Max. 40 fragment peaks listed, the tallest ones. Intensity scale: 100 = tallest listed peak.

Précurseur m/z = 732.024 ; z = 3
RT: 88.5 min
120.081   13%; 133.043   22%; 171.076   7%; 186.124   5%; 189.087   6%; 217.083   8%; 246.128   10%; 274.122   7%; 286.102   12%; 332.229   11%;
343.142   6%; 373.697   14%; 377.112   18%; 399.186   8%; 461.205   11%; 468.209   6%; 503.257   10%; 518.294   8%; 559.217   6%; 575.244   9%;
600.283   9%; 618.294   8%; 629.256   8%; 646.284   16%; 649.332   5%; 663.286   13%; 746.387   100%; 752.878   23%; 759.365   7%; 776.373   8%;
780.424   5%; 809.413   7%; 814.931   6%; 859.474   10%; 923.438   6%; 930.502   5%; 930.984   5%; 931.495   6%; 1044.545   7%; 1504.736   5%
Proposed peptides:
- TDC(cam)LSLPSFENAIPMGEK(cam)K (55%)
- TDC(cam)LSLPSFENAIPMGEKK(cam) (15%)
- another sequence or form (30%)
Too few site-determining ions to place the modification firmly.
Matched peaks, taking the likeliest candidate: 332.229 = y2, 518.294 = y4, 649.332 = y5, 746.387 = y6, 373.697 = y6 2+, 859.474 = y7, 930.502 = y8, 1044.545 = y9, 1504.736 = y13, 752.878 = y13 2+, 809.413 = y14 2+, 217.083 = b2, 377.112 = b3, 559.217 = b5-H2O, 189.087 = a2, 246.128 = int(C(cam)L-CO), 274.122 = int(C(cam)L), 461.205 = int(PSFE), 575.244 = int(PSFEN), 600.283 = int(PMGEK(cam)), 646.284 = int(PSFENA), 120.081 = F immonium, 133.043 = C(cam) immonium

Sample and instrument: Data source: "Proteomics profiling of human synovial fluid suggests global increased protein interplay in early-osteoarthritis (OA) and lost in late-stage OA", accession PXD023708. The sample was prepared from Homo sapiens. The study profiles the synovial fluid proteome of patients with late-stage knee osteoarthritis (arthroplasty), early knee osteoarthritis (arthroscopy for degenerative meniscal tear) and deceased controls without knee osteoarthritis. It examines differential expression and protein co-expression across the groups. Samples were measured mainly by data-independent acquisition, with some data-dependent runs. Experimental condition: material: synovial fluid; clinical group: knee osteoarthritis. The protease here was trypsin. Instrument = Q Exactive HF-X; fragmentation = HCD.